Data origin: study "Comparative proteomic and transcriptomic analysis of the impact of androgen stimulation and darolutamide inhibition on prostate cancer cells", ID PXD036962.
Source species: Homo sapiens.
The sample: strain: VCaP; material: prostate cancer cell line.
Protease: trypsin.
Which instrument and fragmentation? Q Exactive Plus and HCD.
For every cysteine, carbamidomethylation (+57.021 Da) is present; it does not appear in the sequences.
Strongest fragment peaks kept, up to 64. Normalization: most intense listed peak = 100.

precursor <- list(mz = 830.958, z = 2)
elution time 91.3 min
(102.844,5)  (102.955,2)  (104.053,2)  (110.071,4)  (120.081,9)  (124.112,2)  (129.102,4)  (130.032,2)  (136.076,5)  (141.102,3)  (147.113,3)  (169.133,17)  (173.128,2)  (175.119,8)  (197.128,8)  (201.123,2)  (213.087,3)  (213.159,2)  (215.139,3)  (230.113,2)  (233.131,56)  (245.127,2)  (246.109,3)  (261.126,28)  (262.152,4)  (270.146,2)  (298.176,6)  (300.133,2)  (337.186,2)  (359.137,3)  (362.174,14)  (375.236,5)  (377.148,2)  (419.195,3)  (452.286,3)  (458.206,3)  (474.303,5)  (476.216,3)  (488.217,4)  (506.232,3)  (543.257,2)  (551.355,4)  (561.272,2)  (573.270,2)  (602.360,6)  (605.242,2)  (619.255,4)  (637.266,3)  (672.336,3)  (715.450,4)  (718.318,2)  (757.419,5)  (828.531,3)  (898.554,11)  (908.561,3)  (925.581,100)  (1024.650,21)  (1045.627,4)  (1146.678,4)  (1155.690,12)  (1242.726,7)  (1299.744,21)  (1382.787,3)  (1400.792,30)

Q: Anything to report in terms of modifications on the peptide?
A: Yep: oxidation on M1.

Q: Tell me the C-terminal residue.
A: The residue is arginine (R).

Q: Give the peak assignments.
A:
175.119	y1 +R
262.152	y2 +S
375.236	y3 +I
474.303	y4 +V
602.360	y5 +Q
715.450	y6 +L
828.531	y7 +L
925.581	y8 +P
1024.650	y9 +V
1155.690	y10 +M
1242.726	y11 +S
1299.744	y12 +G
1400.792	y13 +T
261.126	b2 +M[Oxidation]I
362.174	b3 +T
419.195	b4 +G
506.232	b5 +S
637.266	b6 +M
245.127	y2-NH3
908.561	y8-NH3
1382.787	y13-H2O
197.128	b2-CH4SO
298.176	b3-CH4SO
488.217	b5-H2O
573.270	b6-CH4SO
619.255	b6-H2O
672.336	b7-CH4SO
718.318	b7-H2O
233.131	a2
173.128	IS-CO internal
201.123	IS internal
213.159	VI internal
215.139	IT internal
246.109	TGS internal
377.148	TGSM internal
452.286	PLLQ internal
551.355	PLLQV internal
104.053	imm. M

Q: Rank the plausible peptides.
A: M[Oxidation]ITGSMVPLLQVISR
Posterior probability: 0.99